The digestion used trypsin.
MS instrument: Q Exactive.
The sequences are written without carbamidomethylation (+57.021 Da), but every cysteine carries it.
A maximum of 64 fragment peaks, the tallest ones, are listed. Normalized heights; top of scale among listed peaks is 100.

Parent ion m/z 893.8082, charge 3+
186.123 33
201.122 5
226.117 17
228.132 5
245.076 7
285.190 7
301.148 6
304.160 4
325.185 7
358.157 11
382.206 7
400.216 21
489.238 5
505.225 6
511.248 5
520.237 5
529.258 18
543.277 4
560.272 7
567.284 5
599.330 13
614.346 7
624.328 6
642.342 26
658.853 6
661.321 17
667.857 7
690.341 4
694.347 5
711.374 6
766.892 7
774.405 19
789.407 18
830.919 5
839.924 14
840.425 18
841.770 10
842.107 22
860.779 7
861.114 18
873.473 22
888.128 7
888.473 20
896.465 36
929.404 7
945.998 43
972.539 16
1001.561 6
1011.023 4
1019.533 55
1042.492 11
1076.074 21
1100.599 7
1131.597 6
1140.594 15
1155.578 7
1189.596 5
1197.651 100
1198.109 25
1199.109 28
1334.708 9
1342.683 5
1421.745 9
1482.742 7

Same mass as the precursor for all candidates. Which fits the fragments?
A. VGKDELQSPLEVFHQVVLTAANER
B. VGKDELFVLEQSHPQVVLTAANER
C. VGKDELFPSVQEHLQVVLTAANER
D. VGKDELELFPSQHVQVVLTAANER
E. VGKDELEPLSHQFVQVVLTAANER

Chosen: B (VGKDELFVLEQSHPQVVLTAANER). b and y ions matched in the spectrum: 17 for A, 30 for B, 19 for C, 17 for D and 17 for E.

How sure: secure
What each peak is: 186.12 [GK internal], 226.12 [PQ internal], 228.13 [QV internal], 245.08 [DE internal], 285.19 [b3], 301.15 [GKD internal], 304.16 [y2], 325.19 [PQV internal], 358.16 [DEL internal], 382.21 [b4-H2O], 400.22 [b4], 489.24 [y4], 505.23 [DELF internal], 511.25 [b5-H2O], 529.26 [b5], 560.27 [y5], 599.33 [y11²⁺], 614.35 [a6], 624.33 [b6-H2O], 642.34 [b6], 658.85 [y12-H2O²⁺], 661.32 [y6], 667.86 [y12²⁺], 711.37 [y13²⁺], 766.89 [y14-NH3²⁺], 774.41 [y7], 789.41 [b7], 830.92 [y15-H2O²⁺], 839.92 [y15²⁺], 840.43 [y15²⁺ isotope], 841.77 [y22³⁺], 842.11 [y22³⁺ isotope], 860.78 [y23³⁺], 861.11 [y23³⁺ isotope], 873.47 [y8], 888.13 [p-NH3³⁺], 888.47 [b8], 896.47 [y16²⁺], 946.00 [y17²⁺], 972.54 [y9], 1001.56 [b9], 1011.02 [y18-NH3²⁺], 1019.53 [y18²⁺], 1076.07 [y19²⁺], 1100.60 [y10], 1131.60 [b21²⁺], 1140.59 [y20²⁺], 1189.60 [y21-NH3²⁺], 1197.65 [y11], 1198.11 [y21²⁺], 1334.71 [y12], 1421.75 [y13], 1482.74 [b13]